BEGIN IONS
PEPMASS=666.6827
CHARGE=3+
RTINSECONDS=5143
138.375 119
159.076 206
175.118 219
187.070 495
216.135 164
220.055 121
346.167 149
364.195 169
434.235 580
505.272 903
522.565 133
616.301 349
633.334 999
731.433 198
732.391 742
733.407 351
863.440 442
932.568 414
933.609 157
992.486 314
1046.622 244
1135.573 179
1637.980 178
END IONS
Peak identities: 159.076 = internal-AS, 175.118 = y1+, 216.135 = b2+, 346.167 = y3-NH3+, 434.235 = y4+, 505.272 = y5+, 616.301 = y6-NH3+, 633.334 = y6+, 731.433 = b7+, 732.391 = y7+, 863.440 = y8+, 992.486 = y9+
Assignment: SKITTSLFQEMVQAASTR
Chance of being right: 0.99
Other contenders: none found
Elemental formula: C85H144N24O29S
Precursor error: +0.5 ppm
Bonds covered: 9 of 17
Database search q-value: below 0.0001
Protein: DhaL domain-containing protein (SPD_0403, A0A0H2ZQS9)
Position in protein: 2-19
Taxon: Streptococcus pneumoniae
Observed mass: 1997.026 Da

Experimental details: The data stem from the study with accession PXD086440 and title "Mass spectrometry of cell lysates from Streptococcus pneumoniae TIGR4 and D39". Species listed for the study: Streptococcus pneumoniae TIGR4 and Streptococcus pneumoniae D39. Conditions of this sample: strain: TIGR4; genotype: wild type; material: cell lysate; extract: size-exclusion fractions 4-5, >10 kDa, SDS-PAGE band. Digestion enzyme: trypsin. Instrument | Q Exactive HF.